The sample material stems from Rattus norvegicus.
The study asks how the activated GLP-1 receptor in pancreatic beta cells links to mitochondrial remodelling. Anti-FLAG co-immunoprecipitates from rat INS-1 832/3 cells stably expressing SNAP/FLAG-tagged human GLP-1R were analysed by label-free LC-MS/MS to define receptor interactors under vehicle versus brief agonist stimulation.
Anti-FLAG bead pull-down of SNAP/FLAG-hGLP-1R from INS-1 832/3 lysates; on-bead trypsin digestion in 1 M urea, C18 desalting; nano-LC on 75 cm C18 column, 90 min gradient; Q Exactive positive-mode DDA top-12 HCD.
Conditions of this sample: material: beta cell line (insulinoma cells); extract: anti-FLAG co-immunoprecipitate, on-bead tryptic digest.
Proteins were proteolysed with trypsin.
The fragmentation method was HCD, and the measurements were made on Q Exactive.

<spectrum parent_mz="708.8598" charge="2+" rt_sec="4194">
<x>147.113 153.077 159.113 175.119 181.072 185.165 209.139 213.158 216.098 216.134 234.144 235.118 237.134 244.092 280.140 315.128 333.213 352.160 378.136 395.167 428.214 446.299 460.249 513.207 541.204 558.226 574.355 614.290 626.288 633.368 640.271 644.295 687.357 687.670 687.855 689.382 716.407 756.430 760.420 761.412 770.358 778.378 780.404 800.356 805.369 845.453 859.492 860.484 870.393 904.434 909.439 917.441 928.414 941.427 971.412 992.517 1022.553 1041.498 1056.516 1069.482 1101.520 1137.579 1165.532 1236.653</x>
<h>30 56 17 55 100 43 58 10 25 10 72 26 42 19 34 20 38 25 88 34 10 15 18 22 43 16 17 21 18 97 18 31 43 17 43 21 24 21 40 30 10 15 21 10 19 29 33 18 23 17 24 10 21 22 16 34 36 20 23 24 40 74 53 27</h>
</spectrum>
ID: (+43.01)-HVDYVADQIVSK
Est. probability: 0.90
Theoretical neutral mass: 1415.7045 Da | Precursor mass error: +0.4 ppm | From protein: DNA topoisomerase 2-alpha (Top2a, P41516) | Location: 323-334 | Protein's organism: Rattus norvegicus | Neutral mass: 1415.705 Da | Residues the ladder does not order: none
Peak identities: 181.07 = b1, 1137.58 = y10, 234.14 = y2, 153.08 = a1, 760.42 = y7, 333.21 = y3, 1022.55 = y9, 280.14 = b2, 395.17 = b3, 859.49 = y8, 147.11 = y1, 1236.65 = y11, 689.38 = y6, 315.13 = int ADQ, 574.36 = y5, 971.41 = b8, 558.23 = b4, 446.30 = y4, 216.13 = y2-H2O, 428.21 = int ADQI